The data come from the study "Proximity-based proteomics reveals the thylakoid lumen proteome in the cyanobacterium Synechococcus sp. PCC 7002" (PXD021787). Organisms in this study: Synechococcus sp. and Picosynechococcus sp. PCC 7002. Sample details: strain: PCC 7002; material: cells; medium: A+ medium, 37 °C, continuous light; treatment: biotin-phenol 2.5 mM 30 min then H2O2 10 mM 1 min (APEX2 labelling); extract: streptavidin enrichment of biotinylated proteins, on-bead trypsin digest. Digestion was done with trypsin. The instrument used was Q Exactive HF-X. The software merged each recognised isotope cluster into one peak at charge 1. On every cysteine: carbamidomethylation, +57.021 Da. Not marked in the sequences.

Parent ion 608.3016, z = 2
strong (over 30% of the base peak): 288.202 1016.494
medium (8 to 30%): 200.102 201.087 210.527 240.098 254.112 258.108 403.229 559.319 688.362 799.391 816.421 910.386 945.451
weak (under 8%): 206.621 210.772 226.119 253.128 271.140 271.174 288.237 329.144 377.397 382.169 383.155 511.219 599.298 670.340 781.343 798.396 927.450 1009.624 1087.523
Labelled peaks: 288.202 [y2] | 1016.494 [y9] | 559.319 [y5] | 688.362 [y6] | 910.386 [b9-18] | 201.087 [AE internal] | 816.421 [y7] | 200.102 [b2] | 945.451 [y8] | 799.391 [y7-17] | 254.112 [b3-17] | 403.229 [y3] | 258.108 [EQ internal] | 240.098 [EQ-18 internal] | 383.155 [b4-17] | 382.169 [b4-18] | 271.140 [b3] | 511.219 [b5-17] | 1087.523 [y10] | 599.298 [parent-18^2] | 329.144 [AEQ internal] | 798.396 [y7-18] | 253.128 [b3-18] | 670.340 [y6-18] | 271.174 [y2-17] | 927.450 [y8-18]
Call: QAAEQEGVDIR (confidence 99%)
Mods: none; Monoisotopic mass: 1214.5891 Da; Mass error: -0.4 ppm; Cleavages seen: 8 of 10; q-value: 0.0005; Protein match: Translation initiation factor IF-2 (infB, B1XI09); Residues the ladder does not order: G7-V8, I10-R11